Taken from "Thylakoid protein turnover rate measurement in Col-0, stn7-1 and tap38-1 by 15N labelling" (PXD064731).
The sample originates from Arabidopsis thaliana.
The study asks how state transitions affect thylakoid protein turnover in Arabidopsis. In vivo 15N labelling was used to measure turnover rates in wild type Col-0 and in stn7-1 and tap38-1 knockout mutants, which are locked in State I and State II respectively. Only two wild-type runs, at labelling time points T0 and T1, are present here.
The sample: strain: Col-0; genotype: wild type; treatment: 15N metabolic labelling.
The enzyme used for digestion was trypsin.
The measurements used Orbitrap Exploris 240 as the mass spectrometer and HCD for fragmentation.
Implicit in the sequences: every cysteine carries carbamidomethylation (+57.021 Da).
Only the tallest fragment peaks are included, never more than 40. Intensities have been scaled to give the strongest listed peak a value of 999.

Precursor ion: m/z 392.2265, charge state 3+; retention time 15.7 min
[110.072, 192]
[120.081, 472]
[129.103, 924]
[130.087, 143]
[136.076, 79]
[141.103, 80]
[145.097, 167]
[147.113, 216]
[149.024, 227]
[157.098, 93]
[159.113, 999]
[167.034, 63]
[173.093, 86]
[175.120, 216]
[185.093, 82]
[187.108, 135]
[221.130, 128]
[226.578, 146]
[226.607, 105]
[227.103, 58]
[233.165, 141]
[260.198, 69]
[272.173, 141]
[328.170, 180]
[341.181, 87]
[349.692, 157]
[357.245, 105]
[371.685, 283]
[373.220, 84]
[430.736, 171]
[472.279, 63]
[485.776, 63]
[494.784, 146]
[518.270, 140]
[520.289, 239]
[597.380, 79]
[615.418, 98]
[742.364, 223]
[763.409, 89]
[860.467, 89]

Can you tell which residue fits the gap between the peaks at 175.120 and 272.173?
The spacing comes out at 97.053. That corresponds to proline (P), residue mass 97.053.

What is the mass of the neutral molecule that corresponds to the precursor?
1173.658 Da = 3 × (m/z − 1.00728).

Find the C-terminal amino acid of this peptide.
Arginine, written R.

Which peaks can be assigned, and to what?
159.11 a2; 120.08 imm F; 520.29 y4; 175.12 y1; 430.74 y7^2; 494.78 y8^2; 272.17 y2; 187.11 b2; 860.47 y7; 763.41 y6; 341.18 KPD internal; 373.22 y3; 485.78 y8-H2O^2

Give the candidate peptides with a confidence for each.
1. SVKPDKFTPR, very high

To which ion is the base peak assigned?
The peak at m/z 159.113 belongs to a2, i.e. the first 2 residues (SV), charge 1+, minus CO.

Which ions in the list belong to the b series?
b2.

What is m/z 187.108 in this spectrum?
The peak at m/z 187.108 is assigned to b2, which represents the first 2 residues (SV), charge 1+.